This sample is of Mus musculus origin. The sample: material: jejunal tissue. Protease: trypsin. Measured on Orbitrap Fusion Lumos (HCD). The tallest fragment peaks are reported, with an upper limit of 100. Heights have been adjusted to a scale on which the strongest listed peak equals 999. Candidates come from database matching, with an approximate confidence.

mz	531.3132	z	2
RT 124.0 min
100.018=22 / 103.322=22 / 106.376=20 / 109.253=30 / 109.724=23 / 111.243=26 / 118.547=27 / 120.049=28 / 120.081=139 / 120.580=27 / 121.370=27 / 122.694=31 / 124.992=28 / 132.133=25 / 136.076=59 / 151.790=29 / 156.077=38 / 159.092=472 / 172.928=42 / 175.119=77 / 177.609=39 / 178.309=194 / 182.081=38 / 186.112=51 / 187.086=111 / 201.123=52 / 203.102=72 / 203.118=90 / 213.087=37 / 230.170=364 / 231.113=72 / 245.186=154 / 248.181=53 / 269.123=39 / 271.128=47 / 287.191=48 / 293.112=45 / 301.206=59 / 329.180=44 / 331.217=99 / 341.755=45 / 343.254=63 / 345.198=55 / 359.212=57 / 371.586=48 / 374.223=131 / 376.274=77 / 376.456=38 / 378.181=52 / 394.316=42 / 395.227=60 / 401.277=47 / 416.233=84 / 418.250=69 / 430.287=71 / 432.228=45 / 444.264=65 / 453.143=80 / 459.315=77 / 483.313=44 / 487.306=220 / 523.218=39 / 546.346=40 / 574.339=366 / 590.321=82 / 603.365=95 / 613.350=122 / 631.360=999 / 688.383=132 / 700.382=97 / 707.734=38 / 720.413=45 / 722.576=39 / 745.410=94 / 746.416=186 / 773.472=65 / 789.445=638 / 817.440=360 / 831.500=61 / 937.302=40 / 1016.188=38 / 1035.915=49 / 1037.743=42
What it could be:
* [TMT6plex]-GSLSGWIL (prob. 98%)
Formula: C47[13C]4H81N10[15N]O13; Theoretical neutral mass: 1060.6120 Da; Precursor mass error: -0.1 ppm; Matched intensity: 51%; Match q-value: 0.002; Source protein: Calnexin (Canx, P35564); Protein positions: 79-86; Taxon: Mus musculus; Cleavage: one end was not made by the enzyme
Explained peaks: 245.186 is y2 | 287.191 is b1 | 374.223 is b2 | 487.306 is b3 | 574.339 is b4 | 631.360 is b5 | 817.440 is b6 | 613.350 is b5-H2O | 459.315 is a3 | 546.346 is a4 | 603.365 is a5 | 789.445 is a6 | 159.092 is Imm-W | 230.170 is whole tag